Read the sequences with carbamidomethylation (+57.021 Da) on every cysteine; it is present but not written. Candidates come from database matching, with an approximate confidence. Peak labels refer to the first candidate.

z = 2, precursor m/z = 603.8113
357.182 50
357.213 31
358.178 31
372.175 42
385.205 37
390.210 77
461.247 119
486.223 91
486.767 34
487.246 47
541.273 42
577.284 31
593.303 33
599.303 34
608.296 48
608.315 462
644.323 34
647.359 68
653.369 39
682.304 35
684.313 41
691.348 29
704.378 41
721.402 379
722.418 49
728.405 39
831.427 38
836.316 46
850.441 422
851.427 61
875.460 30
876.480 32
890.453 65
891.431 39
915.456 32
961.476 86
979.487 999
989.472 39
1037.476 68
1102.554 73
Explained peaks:
390.21  y3 +NTR
461.25  y4 +A
608.32  y5 +F
721.40  y6 +L
850.44  y7 +E
979.49  y8 +E
486.22  b4
599.30  b5 +L
704.38  y6-NH3
961.48  y8-H2O
372.18  int. IEE
Sequence: NIEELFANTR (99%)
Mods: none
Theoretical neutral mass: 1205.6041 Da
Mass error: +3.3 ppm
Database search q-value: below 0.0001
From protein: Cysteine--tRNA ligase (cysS, A0A3M7TCP4)
Species: Chryseobacterium nematophagum
Stretches of unproven order: N1-I2, N8-R10

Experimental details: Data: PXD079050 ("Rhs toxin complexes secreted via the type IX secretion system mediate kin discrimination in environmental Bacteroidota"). Sample organism: Chryseobacterium nematophagum. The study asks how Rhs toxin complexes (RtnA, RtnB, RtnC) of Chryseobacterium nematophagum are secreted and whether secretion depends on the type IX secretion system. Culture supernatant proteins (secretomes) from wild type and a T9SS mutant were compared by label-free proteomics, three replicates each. Digestion was done with trypsin. The mass spectrometer used for acquisition was timsTOF HT.